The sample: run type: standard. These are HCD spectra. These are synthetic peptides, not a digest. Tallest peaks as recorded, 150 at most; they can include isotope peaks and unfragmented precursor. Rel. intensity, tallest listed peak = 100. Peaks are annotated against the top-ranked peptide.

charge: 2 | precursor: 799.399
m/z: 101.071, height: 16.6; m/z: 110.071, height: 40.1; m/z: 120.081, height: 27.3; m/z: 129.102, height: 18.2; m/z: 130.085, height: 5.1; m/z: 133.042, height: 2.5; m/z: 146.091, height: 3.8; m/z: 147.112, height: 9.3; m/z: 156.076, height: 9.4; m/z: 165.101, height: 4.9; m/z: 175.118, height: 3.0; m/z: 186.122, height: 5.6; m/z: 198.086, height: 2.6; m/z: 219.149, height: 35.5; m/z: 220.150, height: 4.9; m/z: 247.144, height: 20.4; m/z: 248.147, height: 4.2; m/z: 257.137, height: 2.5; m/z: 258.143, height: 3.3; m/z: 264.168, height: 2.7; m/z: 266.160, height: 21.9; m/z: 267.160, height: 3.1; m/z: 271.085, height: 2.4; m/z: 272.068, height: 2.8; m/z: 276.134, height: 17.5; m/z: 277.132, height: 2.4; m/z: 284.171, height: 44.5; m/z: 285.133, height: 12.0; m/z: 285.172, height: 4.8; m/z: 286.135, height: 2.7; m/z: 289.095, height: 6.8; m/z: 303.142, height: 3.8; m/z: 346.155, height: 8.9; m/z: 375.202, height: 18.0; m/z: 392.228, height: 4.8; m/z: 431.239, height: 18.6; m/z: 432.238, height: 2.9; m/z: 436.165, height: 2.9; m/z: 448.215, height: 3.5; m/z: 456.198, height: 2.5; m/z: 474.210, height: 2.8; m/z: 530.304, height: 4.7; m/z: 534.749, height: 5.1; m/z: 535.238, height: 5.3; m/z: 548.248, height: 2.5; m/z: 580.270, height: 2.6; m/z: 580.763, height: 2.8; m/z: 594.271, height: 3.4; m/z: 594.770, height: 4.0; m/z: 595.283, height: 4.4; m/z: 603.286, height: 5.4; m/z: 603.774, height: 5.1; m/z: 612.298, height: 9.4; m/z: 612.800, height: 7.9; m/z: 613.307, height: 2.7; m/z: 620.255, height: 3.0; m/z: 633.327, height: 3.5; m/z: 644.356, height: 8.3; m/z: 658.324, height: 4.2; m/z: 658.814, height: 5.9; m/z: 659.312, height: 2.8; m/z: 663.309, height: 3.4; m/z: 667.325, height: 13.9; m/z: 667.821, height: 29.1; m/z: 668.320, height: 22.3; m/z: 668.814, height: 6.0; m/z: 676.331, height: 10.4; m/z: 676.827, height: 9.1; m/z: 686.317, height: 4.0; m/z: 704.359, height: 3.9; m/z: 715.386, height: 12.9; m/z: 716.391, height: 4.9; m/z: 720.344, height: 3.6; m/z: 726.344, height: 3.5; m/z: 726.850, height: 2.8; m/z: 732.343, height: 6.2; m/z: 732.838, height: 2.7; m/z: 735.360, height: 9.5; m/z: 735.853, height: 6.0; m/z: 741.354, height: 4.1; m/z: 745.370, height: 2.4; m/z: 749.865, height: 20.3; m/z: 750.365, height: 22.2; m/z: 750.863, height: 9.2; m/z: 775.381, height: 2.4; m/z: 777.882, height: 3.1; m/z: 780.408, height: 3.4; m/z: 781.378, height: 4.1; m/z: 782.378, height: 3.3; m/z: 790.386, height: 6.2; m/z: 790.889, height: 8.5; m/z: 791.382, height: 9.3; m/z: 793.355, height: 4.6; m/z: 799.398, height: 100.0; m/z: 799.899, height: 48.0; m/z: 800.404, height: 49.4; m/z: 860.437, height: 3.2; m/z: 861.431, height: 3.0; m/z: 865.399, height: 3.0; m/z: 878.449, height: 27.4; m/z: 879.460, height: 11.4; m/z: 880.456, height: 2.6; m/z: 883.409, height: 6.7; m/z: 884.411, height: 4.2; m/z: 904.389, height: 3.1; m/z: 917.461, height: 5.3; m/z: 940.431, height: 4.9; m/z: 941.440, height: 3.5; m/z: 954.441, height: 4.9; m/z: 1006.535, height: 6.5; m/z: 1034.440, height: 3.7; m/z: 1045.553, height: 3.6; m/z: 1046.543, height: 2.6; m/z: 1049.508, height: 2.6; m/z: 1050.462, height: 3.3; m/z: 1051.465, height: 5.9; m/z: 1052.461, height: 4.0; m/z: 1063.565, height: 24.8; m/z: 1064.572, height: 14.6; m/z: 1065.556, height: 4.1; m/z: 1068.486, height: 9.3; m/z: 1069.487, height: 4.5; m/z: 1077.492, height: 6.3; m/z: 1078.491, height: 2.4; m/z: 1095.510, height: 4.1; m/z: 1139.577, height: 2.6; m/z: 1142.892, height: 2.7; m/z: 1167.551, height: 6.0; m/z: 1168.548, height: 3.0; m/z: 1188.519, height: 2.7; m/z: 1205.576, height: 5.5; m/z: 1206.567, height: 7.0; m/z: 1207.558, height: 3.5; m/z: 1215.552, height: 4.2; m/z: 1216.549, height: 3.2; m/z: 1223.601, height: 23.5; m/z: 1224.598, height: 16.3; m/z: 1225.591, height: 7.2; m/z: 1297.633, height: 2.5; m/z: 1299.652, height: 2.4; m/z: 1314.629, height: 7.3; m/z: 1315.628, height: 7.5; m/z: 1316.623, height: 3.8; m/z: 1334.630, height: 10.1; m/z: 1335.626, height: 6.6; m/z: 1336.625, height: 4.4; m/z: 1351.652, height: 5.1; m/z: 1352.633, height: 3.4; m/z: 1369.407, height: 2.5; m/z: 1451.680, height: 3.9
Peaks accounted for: 147.112: y(1), 284.171: y(2), 431.239: y(3), 530.304: y(4), 644.356: y(5), 715.386: y(6), 878.449: y(7), 1006.535: y(8), 1063.565: y(9), 1223.601: y(10), 612.298: y(10) 2+, 1351.652: y(11), 676.331: y(11) 2+, 749.865: y(12) 2+, 247.144: b(2), 375.202: b(3), 535.238: b(4), 720.344: b(6), 883.409: b(7), 954.441: b(8), 1068.486: b(9), 534.749: b(9) 2+, 1167.551: b(10), 1314.629: b(11), 1451.680: b(12), 726.344: b(12) 2+, 129.102: y(1)-H2O, 130.085: y(1)-NH3, 266.160: y(2)-H2O, 1046.543: y(9)-NH3, 1206.567: y(10)-NH3, 1334.630: y(11)-NH3, 667.821: y(11)-NH3 2+, 741.354: y(12)-NH3 2+, 865.399: b(7)-H2O, 1051.465: b(9)-NH3, 219.149: a(2), 790.386: prec-H2O 2+, 790.889: prec-NH3 2+, 799.398: prec 2+, 186.122: internal-GK, 257.137: internal-FH-CO, 276.134: internal-FQ, 285.133: internal-FH, 289.095: internal-QC(+57.02), 346.155: internal-C(+57.02)GK, 436.165: internal-FQC(+57.02), 448.215: internal-YANV, 474.210: internal-QC(+57.02)GK, 101.071: immonium Q, 110.071: immonium H, 120.081: immonium F, 133.042: immonium C(cam), 220.150: a(2) isotope, 248.147: b(2) isotope, 285.172: y(2) isotope, 286.135: internal-FH isotope, 432.238: y(3) isotope, 612.800: y(10) 2+ isotope, 613.307: y(10) 2+ 2nd isotope, 668.320: y(11)-NH3 2+ isotope, 676.827: y(11) 2+ isotope, 716.391: y(6) isotope, 726.850: b(12) 2+ isotope, 750.365: y(12) 2+ isotope, 750.863: y(12) 2+ 2nd isotope, 799.899: prec 2+ isotope, 800.404: prec 2+ 2nd isotope, 879.460: y(7) isotope, 880.456: y(7) 2nd isotope, 884.411: b(7) isotope, 1052.461: b(9)-NH3 isotope, 1064.572: y(9) isotope, 1069.487: b(9) isotope, 1168.548: b(10) isotope, 1224.598: y(10) isotope, 1225.591: y(10) 2nd isotope, 1315.628: b(11) isotope, 1316.623: b(11) 2nd isotope, 1335.626: y(11)-NH3 isotope, 1336.625: y(11)-NH3 2nd isotope
What it could be: {"VFQC(+57.02)GKYANVFHK": "99%"}
Modifications: carbamidomethylation on C4 | Elemental formula: C74H108N20O18S | Monoisotopic mass: 1596.7871 Da | Explained intensity: 78% | Observed mass: 1596.783 Da | Residues the ladder does not order: none